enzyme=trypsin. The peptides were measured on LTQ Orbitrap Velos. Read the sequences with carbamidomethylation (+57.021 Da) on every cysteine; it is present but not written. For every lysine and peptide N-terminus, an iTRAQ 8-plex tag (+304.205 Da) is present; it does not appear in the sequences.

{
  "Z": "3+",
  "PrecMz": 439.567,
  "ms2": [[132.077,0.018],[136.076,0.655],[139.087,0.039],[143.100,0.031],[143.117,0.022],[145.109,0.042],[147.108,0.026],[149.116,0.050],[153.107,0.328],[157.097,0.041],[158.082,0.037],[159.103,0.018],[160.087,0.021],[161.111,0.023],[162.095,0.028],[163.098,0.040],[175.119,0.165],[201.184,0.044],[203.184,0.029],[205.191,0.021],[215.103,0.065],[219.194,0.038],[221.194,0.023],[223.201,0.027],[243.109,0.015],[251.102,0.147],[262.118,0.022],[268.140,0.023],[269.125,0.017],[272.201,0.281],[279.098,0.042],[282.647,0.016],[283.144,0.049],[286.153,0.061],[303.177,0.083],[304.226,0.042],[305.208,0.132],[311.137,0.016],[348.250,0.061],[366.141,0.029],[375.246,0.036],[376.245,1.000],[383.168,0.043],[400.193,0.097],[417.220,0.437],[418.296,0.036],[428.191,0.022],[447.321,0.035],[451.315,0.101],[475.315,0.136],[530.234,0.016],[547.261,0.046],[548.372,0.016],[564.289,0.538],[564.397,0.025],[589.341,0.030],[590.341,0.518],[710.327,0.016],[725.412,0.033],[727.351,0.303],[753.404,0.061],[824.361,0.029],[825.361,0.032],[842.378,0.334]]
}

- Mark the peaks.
  * 175.119 = y1 +R
* 303.177 = y2 +Q
* 417.220 = y3 +N
* 564.289 = y4 +F
* 282.647 = y4 2+
* 727.351 = y5 +Y
* 842.378 = y6 +D
* 376.245 = b1 +A
* 475.315 = b2 +V
* 590.341 = b3 +D
* 753.404 = b4 +Y
* 286.153 = y2-NH3
* 400.193 = y3-NH3
* 547.261 = y4-NH3
* 710.327 = y5-NH3
* 824.361 = y6-H2O
* 825.361 = y6-NH3
* 348.250 = a1
* 447.321 = a2
* 725.412 = a4
* 215.103 = int. VD
* 243.109 = int. NQ
* 251.102 = int. DY-CO
* 262.118 = int. FN
* 279.098 = int. DY
* 283.144 = int. YF-CO
* 311.137 = int. YF
* 136.076 = immonium Y

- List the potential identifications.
  AVDYFNQR, probability 0.99